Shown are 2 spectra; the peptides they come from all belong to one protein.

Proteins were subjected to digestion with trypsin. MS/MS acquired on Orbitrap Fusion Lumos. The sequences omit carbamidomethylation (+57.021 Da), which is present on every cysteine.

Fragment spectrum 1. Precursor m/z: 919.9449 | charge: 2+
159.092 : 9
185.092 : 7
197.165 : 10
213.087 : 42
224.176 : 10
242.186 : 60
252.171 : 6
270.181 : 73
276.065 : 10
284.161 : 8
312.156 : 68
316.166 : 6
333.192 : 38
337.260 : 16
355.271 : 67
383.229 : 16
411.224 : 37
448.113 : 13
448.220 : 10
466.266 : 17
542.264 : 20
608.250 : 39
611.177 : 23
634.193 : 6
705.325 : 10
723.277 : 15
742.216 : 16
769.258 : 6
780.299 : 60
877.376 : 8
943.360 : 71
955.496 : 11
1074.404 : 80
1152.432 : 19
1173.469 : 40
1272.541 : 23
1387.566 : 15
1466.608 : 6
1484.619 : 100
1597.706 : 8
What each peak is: 333.19 y_2; 448.22 y_3; 608.25 y_4; 723.28 y_5; 780.30 y_6; 943.36 y_7; 1074.40 y_8; 1173.47 y_9; 1272.54 y_10; 1387.57 y_11; 1484.62 y_12; 1597.71 y_13; 242.19 b_2; 355.27 b_3; 316.17 y_2-NH3; 1466.61 y_12-H2O; 224.18 b_2-H2O; 337.26 b_3-H2O; 185.09 int PD-CO; 213.09 int PD; 276.07 int DC; 312.16 int PDV; 411.22 int PDVV; 448.11 int GDCD; 542.26 int PDVVM; 705.33 int PDVVMY; 159.09 imm W
Peptide call: IKIPDVVMYGDCDWK
ID confidence: 99%

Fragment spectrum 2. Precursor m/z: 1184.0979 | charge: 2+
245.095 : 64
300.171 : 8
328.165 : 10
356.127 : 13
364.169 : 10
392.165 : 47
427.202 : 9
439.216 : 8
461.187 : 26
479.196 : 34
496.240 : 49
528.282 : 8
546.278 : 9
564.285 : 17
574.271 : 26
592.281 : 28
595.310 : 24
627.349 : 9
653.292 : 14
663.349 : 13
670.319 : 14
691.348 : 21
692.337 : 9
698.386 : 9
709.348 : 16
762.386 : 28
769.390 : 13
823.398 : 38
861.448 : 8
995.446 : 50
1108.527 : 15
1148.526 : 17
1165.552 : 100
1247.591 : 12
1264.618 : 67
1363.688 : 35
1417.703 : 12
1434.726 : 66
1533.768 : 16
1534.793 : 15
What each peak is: 439.22 y_3; 496.24 y_4; 595.31 y_5; 709.35 y_6; 823.40 y_7; 995.45 y_9; 1108.53 y_10; 1165.55 y_11; 1264.62 y_12; 1363.69 y_13; 1434.73 y_14; 691.35 y_6-H2O; 1148.53 y_11-NH3; 574.27 y_11-H2O(2+); 1247.59 y_12-NH3; 1417.70 y_14-NH3; 245.10 int PM[Oxidation]; 392.17 int PM[Oxidation]F; 479.20 int PM[Oxidation]FS; 592.28 int PM[Oxidation]FSL
Peptide call: LEPM[Oxidation]FSLVAVVGLGDNNVGYEK
ID confidence: 99%

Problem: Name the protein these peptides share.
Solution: Cytosol aminopeptidase (g.22067, A0A1B6F8M8, Cuerna arida).

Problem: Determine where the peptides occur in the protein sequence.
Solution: LEPMFSLVAVVGLGDNNVGYEK (109-130), IKIPDVVMYGDCDWK (193-207).

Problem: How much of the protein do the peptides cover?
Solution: The sequence coverage is 37 of 554 residues, equal to 7%.